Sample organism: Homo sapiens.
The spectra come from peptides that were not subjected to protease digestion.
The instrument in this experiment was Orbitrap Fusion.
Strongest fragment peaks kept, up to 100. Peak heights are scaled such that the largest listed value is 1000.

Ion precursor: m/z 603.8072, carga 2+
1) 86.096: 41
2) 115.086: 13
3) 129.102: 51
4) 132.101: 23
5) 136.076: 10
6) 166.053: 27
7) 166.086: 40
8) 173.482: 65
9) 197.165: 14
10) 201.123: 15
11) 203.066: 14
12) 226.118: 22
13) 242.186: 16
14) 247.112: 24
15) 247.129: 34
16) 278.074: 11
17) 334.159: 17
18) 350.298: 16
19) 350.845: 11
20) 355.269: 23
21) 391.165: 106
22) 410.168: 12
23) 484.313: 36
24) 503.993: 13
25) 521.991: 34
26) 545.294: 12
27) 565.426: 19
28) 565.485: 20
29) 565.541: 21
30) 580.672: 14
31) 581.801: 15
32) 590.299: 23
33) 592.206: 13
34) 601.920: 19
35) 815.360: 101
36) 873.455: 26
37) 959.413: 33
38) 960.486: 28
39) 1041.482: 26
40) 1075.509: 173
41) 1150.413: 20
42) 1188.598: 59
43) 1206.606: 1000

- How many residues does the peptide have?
  10 residues in total.

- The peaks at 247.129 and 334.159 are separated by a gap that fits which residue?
  The observed gap, 87.030, agrees with the residue mass of serine (S), 87.032.

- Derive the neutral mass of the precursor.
  The expression (m/z − 1.00728) × 2 evaluates to 1205.600 Da.

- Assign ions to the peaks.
  y(1) +L 132.101; y(2) +D 247.129; y(3) +S 334.159; b(2) +KL 242.186; b(3) +L 355.269; b(4) +E 484.313; b(7) +NM[Oxidation]Q 873.455; b(8) +S 960.486; b(9) +D 1075.509; p 1206.606; Imm-L/I 86.096

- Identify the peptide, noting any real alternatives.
  1. KLLENM[Oxidation]QSDL	confident

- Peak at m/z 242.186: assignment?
  The peak at m/z 242.186 comes from b(2), that is, the first 2 residues (KL), charge 1+.

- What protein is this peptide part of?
  Protein MON2 homolog (MON2, Q7Z3U7), residues 12 to 21.

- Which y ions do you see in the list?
  y1, y2 and y3.